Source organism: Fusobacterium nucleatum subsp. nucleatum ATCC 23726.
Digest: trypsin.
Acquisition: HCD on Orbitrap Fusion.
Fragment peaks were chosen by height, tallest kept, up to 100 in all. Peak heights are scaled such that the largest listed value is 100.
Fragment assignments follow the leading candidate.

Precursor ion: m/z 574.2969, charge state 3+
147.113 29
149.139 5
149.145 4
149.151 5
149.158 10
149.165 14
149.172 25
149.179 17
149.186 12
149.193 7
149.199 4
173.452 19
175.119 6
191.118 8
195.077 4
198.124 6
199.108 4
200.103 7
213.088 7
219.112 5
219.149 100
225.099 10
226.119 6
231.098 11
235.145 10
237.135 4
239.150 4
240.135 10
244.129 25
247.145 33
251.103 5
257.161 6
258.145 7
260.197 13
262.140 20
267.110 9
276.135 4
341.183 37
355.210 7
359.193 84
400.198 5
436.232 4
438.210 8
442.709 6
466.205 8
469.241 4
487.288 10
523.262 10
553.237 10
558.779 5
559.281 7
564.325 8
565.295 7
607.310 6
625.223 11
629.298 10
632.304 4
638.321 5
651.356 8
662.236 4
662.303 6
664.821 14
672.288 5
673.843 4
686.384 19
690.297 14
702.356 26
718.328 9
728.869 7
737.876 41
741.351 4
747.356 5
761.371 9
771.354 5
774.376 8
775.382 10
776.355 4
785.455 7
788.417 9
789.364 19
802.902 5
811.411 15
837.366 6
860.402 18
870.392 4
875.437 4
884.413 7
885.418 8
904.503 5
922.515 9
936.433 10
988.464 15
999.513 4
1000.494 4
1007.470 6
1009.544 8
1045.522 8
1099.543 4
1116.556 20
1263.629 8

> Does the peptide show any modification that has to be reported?
Yes, as follows: deamidation on N15.

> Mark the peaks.
* 147.113 = y1 +K
* 262.140 = y2 +N(+0.98)
* 359.193 = y3 +P
* 487.288 = y4 +K
* 686.384 = y6 +AQ
* 785.455 = y7 +V
* 922.515 = y8 +H
* 1009.544 = y9 +S
* 638.321 = y11 2+ +EH
* 673.843 = y12 2+ +A
* 702.356 = y13 2+ +G
* 737.876 = y14 2+ +A
* 811.411 = y15 2+ +F
* 247.145 = b2 +VF
* 936.433 = b9
* 244.129 = y2-H2O
* 341.183 = y3-H2O
* 565.295 = y10-NH3 2+
* 728.869 = y14-H2O 2+
* 802.902 = y15-NH3 2+
* 219.149 = a2
* 200.103 = AGA internal
* 276.135 = FAG internal
* 436.232 = HVAQ internal
* 469.241 = QKPN(+0.98) internal

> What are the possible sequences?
{"VFAGAEHSHVAQKPN(+0.98)K": 0.99}

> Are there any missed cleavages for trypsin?
None.

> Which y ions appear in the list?
y1, y2, y3, y4, y6, y7, y8, y9, y11, y12, y13, y14 and y15.